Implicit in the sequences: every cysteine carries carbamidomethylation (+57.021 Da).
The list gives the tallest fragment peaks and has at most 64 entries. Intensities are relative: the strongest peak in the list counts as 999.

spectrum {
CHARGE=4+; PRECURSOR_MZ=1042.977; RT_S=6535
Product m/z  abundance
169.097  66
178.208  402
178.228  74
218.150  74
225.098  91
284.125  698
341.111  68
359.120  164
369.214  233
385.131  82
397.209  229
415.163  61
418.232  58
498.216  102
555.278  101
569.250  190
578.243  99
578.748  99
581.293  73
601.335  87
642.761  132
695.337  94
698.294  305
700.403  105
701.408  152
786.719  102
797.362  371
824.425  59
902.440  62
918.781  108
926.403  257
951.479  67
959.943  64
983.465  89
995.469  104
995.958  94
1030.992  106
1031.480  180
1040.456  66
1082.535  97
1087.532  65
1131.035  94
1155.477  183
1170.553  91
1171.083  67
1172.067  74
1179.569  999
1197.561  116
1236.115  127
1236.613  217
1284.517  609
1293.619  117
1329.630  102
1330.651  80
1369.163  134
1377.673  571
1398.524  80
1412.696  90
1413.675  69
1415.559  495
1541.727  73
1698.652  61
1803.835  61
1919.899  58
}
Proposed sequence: SHCLAEVENDEMPADLPSLAADYVESKDVCKNYAEAK
How sure: 99%
Modifications: only the fixed ones
Molecular formula: C176H274N46O65S3
Monoisotopic mass: 4167.8711 Da
Share of listed intensity explained: 84%
Cleavages seen: 29 of 36
Stretches of unproven order: S1-H2, P13-A14, Y23-V24, S26-K27, C30-K31, A34-E35, A36-K37
Peak identities:
1179.569,y21++
284.125,int. PAD
1284.517,b11
1377.673,y25++
1415.559,b12
797.362,b7
698.294,b6
926.403,b8
369.214,int. PSLA
397.209,int. PADL
1236.613,y22++ iso1
569.250,b5
1155.477,b10
359.120,int. END
1369.163,y25-NH3++
642.761,b11++
1236.115,y22++
1293.619,y23++
1197.561,y10
918.781,y25+++
1030.992,y18++
995.469,y17++
498.216,b4
786.719,y21+++
555.278,int. PSLAAD
578.748,b10++ iso1
578.243,b10++
1082.535,y9
695.337,y6
1131.035,y20++
1170.553,y21-H2O++
225.098,b2
1412.696,y12
983.465,y8
385.131,b3
1398.524,b12-NH3
218.150,y2
1541.727,y13
581.293,y5
341.111,int. END-H2O
169.097,int. PA
1040.456,b9
1087.532,y19++
959.943,y16++
902.440,y15++
1803.835,y15
1698.652,b15
415.163,int. MPAD
418.232,y4

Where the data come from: The sample was sourced from Macaca mulatta. High Select depletion of abundant plasma proteins, detergent-cocktail extraction, precipitation and on-pellet trypsin digestion (SEPOD); nano-LC on 65 cm CSH C18 column, 180 min gradient, Orbitrap Fusion Lumos DDA, 240k MS1, HCD MS2 in Orbitrap. Sample details: material: depleted plasma; health: cortical injury of primary motor cortex; time: 14 days after injury (before second infusion). Protease for the digest: trypsin. Instrument: Orbitrap Fusion Lumos (fragmentation by HCD).